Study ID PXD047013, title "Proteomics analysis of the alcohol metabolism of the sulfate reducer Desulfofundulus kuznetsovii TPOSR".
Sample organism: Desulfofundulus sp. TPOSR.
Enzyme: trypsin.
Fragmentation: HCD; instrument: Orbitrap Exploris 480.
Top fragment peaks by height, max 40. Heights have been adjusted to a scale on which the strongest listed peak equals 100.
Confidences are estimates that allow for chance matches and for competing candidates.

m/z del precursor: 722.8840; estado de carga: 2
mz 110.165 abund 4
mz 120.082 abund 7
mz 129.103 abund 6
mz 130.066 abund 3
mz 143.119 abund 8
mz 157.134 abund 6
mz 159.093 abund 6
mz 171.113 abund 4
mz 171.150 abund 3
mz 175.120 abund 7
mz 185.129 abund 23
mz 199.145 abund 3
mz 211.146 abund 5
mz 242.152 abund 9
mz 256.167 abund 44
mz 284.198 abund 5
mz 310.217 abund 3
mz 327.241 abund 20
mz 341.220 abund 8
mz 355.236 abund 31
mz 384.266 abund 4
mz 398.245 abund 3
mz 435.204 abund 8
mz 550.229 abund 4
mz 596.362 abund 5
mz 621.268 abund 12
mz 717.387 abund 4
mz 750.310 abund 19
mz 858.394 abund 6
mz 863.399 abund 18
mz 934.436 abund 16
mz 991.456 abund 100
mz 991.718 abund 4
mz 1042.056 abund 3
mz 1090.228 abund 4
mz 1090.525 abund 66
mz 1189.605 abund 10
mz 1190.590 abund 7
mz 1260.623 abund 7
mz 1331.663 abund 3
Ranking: {"LAAVVGALEADMER": 0.99}
Modifications: none
Theoretical neutral mass: 1443.7392 Da
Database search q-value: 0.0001
Protein: Uncharacterized protein (SAMN02745219_03440, A0A1M6MHQ3)
Location: 108-121
Measured neutral mass: 1443.753 Da
Order not fixed by the main ion series: M12-E13
Peaks accounted for: 143.12 (AV-CO internal) | 157.13 (a2) | 171.11 (AV internal) | 171.15 (VV-CO internal) | 175.12 (y1) | 185.13 (b2) | 199.15 (VV internal) | 242.15 (AAV internal) | 256.17 (b3) | 327.24 (a4) | 341.22 (AAVV internal) | 355.24 (b4) | 435.20 (y3) | 550.23 (y4) | 621.27 (y5) | 750.31 (y6) | 863.40 (y7) | 934.44 (y8) | 991.46 (y9) | 1090.53 (y10) | 1189.61 (y11) | 1260.62 (y12) | 1331.66 (y13)